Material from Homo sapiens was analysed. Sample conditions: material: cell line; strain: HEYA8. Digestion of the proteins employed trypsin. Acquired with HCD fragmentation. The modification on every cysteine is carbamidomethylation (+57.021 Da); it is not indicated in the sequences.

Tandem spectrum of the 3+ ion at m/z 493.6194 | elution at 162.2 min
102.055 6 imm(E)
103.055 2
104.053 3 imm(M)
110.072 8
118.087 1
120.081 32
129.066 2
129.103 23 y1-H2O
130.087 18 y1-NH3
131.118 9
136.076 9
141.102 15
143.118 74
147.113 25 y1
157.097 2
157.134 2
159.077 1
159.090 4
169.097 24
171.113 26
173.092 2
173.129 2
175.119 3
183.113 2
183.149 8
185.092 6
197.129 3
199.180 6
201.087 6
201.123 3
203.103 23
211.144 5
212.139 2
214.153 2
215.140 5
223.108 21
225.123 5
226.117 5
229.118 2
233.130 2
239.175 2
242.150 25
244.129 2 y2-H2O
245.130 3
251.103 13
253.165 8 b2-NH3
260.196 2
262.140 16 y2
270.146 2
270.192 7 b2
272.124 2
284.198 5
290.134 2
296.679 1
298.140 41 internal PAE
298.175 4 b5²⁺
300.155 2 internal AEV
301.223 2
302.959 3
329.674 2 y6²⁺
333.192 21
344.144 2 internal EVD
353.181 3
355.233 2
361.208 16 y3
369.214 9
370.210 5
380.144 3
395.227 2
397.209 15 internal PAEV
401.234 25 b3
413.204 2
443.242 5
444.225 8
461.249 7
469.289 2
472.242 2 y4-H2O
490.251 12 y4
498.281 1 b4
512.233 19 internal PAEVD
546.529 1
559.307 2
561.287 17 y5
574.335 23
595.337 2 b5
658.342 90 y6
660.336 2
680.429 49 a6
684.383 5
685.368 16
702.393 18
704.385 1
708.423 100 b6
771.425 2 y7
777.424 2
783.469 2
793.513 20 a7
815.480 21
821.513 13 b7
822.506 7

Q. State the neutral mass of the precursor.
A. The expression (m/z − 1.00728) × 3 evaluates to 1477.836 Da.

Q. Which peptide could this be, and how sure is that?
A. LRMPPLIPAEVDK (prob. 0.99)

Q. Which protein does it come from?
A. Microtubule-actin cross-linking factor 1, isoforms 6/7 (MACF1, O94854), residues 2041 to 2053.

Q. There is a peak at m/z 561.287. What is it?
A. What appears at m/z 561.287 is y5, namely the last 5 residues (AEVDK), charge 1+.

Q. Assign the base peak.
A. The peak at m/z 708.423 is the ion b6, which here means the first 6 residues (LRMPPL), charge 1+.

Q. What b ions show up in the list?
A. b2, b3, b4, b5, b6 and b7.